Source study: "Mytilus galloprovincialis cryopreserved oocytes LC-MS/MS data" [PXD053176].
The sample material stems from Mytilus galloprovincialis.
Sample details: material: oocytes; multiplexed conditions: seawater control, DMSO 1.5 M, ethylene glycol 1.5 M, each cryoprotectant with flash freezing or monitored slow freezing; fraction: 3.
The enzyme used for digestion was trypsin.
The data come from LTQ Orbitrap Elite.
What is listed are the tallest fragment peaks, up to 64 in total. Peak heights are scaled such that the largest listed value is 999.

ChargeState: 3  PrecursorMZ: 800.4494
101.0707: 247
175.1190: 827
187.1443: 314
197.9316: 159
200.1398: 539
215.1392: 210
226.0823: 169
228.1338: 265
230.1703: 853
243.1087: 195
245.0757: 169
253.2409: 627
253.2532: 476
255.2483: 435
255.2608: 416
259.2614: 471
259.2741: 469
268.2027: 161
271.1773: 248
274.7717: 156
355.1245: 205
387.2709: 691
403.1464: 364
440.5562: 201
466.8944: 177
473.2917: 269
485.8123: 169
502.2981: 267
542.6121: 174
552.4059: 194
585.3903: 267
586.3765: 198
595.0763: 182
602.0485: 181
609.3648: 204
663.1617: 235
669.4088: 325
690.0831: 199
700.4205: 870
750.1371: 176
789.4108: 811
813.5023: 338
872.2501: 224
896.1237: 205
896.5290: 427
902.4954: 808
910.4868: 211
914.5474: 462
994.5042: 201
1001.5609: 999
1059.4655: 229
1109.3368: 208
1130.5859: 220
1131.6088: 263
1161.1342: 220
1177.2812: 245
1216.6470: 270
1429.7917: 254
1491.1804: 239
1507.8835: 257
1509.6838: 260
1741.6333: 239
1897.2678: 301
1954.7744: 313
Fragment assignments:
- 1001.56: y9
- 700.42: b4
- 230.17: tag ion
- 175.12: y1
- 789.41: y7
- 902.50: y8
- 387.27: y3
- 200.14: a2
- 914.55: b6
- 896.53: b6-H2O
- 403.15: internal SAED
- 813.50: b5
- 585.39: b3
- 502.30: y4
- 228.13: b2
- 271.18: y2-NH3
- 101.07: imm(Q)
- 586.38: internal LK(+229.16)D
Peptide: NLK(+229.16)DLTINQEVLSAEDVIR
Match probability: 99%
Lower-ranked matches: nothing close
Calculated mass: 2398.3270 Da | Intensity explained: 45% | Bond coverage: 11 of 18 | Species: Mytilus galloprovincialis | Measured neutral mass: 2398.326 Da